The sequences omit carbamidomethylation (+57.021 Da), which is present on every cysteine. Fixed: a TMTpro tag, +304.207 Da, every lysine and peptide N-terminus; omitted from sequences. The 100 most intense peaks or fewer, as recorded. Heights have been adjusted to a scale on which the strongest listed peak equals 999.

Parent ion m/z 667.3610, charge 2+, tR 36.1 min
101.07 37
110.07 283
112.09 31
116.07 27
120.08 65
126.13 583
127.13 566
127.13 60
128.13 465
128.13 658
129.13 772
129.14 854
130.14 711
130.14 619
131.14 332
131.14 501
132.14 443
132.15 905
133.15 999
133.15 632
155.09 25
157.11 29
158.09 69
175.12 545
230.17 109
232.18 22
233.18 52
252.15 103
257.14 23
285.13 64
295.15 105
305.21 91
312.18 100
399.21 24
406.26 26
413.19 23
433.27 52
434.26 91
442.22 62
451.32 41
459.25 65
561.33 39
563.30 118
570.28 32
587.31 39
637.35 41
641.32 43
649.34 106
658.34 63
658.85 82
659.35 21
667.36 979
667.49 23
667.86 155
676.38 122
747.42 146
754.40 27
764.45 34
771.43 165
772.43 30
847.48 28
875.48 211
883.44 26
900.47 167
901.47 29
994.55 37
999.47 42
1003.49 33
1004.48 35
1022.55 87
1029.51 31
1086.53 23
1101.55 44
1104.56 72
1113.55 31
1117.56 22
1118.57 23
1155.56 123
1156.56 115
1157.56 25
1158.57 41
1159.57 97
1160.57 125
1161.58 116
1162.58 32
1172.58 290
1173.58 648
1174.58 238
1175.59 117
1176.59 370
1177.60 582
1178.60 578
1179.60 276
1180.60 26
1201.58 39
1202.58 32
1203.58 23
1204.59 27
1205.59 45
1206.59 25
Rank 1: EELAQFHR - very strong, 99%
Mods: only the fixed ones
Chemical formula: C53[13C]7H93N15[15N]2O17
Backbone bonds with an ion: 7 of 7
Taxon: Homo sapiens
Neutral mass: 1332.707 Da
Stretches of unproven order: none
Identified fragments:
y1: 175.12
y2: 312.18
y3: 459.25
y4: 587.31
y5: 658.34
y6: 771.43
y7: 900.47
b1: 434.26
b2: 563.30
b3: 676.38
b4: 747.42
b5: 875.48
b6: 1022.55
y1-H2O: 157.11
y1-NH3: 158.09
y2-NH3: 295.15
y3-NH3: 442.22
y4-NH3: 570.28
y5-NH3: 641.32
y6-NH3: 754.40
y7-NH3: 883.44
a1: 406.26
a5: 847.48
a6: 994.55
parent-NH3^2: 658.85
parent^2: 667.36
int QFH: 413.19
imm. Q: 101.07
imm. H: 110.07
imm. R-NH3: 112.09
imm. F: 120.08
intact tag: 305.21
tag reporter: 126.13
tag reporter: 127.13
tag reporter: 127.13
tag reporter: 128.13
tag reporter: 128.13
tag reporter: 129.13
tag reporter: 129.14
tag reporter: 130.14
tag reporter: 130.14
tag reporter: 131.14
tag reporter: 131.14
tag reporter: 132.14
tag reporter: 132.15
tag reporter: 133.15
tag reporter: 133.15
parent-NH3^2 iso1: 659.35
parent^2 iso1: 667.86
y6 iso1: 772.43
y7 iso1: 901.47

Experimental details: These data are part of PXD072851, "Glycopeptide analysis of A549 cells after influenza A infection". Cells lysed in strong lysis buffer, trypsin digestion, TMT labelling, glycopeptide enrichment with phenylboronic acid beads (glyco proteome), off-line pre-fractionation, nano-LC-MS/MS on Orbitrap (Q Exactive Plus / Exploris 480). The sample: organism: Homo sapiens; influenza A virus; strain: A549; material: cells; fraction: F14. The proteins had been digested by trypsin. Fragmentation method: HCD.